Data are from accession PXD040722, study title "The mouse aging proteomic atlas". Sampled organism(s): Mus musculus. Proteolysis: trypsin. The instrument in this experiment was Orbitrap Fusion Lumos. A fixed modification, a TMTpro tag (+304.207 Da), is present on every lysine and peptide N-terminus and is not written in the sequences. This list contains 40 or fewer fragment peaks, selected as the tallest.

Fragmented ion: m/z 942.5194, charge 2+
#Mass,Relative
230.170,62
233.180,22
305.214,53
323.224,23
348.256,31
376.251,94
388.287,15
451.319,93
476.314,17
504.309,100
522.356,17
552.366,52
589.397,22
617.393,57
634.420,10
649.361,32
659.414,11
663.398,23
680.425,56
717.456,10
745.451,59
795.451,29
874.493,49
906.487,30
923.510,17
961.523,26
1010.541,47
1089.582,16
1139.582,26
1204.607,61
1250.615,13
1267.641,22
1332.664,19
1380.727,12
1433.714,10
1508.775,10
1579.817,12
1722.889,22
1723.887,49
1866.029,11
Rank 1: AQLQESQDQTK [0.99]
Mods: only the fixed ones | Theoretical neutral mass: 1883.0246 Da | Precursor error: -0.2 ppm | Bonds covered: 10 of 10 | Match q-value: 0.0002 | Protein match: Golgb1 protein (Golgb1, B2RWW2) | Order not shown by the fragments: none
Annotated peaks:
| m/z | ion |
|---|---|
| 305.214 | intact tag |
| 348.256 | a1+ |
| 376.251 | b1+ |
| 451.319 | y1+ |
| 476.314 | a2+ |
| 504.309 | b2+ |
| 552.366 | y2+ |
| 589.397 | a3+ |
| 617.393 | b3+ |
| 663.398 | y3-NH3+ |
| 680.425 | y3+ |
| 717.456 | a4+ |
| 745.451 | b4+ |
| 795.451 | y4+ |
| 874.493 | b5+ |
| 906.487 | y5-NH3+ |
| 923.510 | y5+ |
| 961.523 | b6+ |
| 1010.541 | y6+ |
| 1089.582 | b7+ |
| 1139.582 | y7+ |
| 1204.607 | b8+ |
| 1250.615 | y8-NH3+ |
| 1267.641 | y8+ |
| 1332.664 | b9+ |
| 1380.727 | y9+ |
| 1433.714 | b10+ |
| 1508.775 | y10+ |